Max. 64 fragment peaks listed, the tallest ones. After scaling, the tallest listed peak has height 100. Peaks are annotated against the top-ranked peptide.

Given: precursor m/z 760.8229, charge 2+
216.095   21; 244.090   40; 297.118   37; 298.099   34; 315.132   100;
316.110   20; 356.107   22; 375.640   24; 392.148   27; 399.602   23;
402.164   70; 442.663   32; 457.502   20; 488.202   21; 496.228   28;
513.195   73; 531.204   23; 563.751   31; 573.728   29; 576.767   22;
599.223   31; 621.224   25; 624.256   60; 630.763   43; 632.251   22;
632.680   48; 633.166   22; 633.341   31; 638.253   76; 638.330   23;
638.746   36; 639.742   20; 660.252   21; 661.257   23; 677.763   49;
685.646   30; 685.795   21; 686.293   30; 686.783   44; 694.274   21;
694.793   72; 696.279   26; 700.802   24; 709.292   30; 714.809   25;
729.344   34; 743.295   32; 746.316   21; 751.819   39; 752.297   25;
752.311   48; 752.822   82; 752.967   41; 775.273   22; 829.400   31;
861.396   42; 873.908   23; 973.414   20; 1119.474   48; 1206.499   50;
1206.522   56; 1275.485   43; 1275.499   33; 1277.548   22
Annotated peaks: 861.396 (y7), 1119.474 (y9), 1206.522 (y10), 1277.548 (y11), 244.090 (b2), 315.132 (b3), 402.164 (b4), 531.204 (b5), 660.252 (b6), 775.273 (b7), 573.728 (b10^2), 1275.499 (b11), 638.253 (b11^2), 694.793 (b12^2), 729.344 (y6-NH3), 973.414 (y8-NH3), 630.763 (y11-NH3^2), 297.118 (b3-H2O), 298.099 (b3-NH3), 513.195 (b5-H2O), 685.795 (b12-H2O^2), 686.293 (b12-NH3^2), 216.095 (a2), 632.251 (a6), 751.819 (precursor-H2O^2), 752.311 (precursor-NH3^2)
Best match: NEASEEDNKEELN (0.99)
Molecular formula: C59H93N17O30
Calculated mass: 1519.6274 Da
Mass error: +2.5 ppm
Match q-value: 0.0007
Organism: Mus musculus
Precursor neutral mass: 1519.631 Da
Stretches of unproven order: N1-E2, N8-E10

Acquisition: The biological material was derived from Mus musculus. There was no protease digestion in this experiment. The mass spectrometer was timsTOF HT.